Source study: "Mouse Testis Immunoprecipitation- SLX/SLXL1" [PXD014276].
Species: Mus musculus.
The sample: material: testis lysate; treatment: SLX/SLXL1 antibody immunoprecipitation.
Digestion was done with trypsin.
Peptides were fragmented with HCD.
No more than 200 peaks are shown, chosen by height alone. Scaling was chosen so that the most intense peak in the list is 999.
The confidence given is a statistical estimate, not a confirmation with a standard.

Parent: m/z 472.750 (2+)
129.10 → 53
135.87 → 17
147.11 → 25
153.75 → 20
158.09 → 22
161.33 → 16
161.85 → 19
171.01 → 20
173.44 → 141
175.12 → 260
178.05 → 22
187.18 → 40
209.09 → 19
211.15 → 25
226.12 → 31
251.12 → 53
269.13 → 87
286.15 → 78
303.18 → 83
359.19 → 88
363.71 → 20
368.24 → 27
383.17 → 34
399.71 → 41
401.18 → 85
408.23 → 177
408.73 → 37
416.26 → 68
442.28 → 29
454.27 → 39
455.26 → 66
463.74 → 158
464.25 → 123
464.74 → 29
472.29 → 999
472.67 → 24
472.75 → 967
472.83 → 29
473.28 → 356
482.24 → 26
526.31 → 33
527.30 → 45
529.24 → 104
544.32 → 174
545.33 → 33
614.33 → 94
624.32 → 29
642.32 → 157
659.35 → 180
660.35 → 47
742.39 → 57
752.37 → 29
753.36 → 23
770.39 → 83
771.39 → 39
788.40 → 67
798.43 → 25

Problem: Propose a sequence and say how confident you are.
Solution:
  ERDQLQR (confidence 99%)

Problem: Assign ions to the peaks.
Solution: y1-NH3 158.09, y1 175.12, b2-NH3 269.13, b2 286.15, y2 303.18, b3-H2O 383.17, y6-NH3^2 399.71, b3 401.18, y6^2 408.23, y6^2 13C 408.73, y3 416.26, parent-H2O^2 463.74, parent-H2O^2 13C 464.25, parent^2 472.75, y4-H2O 526.31, y4-NH3 527.30, b4 529.24, y4 544.32, a5 614.33, b5-H2O 624.32, b5 642.32, y5 659.35, a6 742.39, b6-H2O 752.37, b6-NH3 753.36, b6 770.39, b6 13C 771.39, y6-NH3 798.43

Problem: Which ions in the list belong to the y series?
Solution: y1, y2, y3, y4, y5 and y6.

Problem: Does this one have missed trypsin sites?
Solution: missed=1; after R2.

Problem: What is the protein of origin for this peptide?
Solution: Kinesin-like protein KIF27 (Kif27, Q7M6Z4), residues 1026 to 1032 (other genes whose proteins hold it: 1).

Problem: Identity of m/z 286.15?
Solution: The signal at m/z 286.15 is annotated b2: the first 2 residues (ER), charge 1+.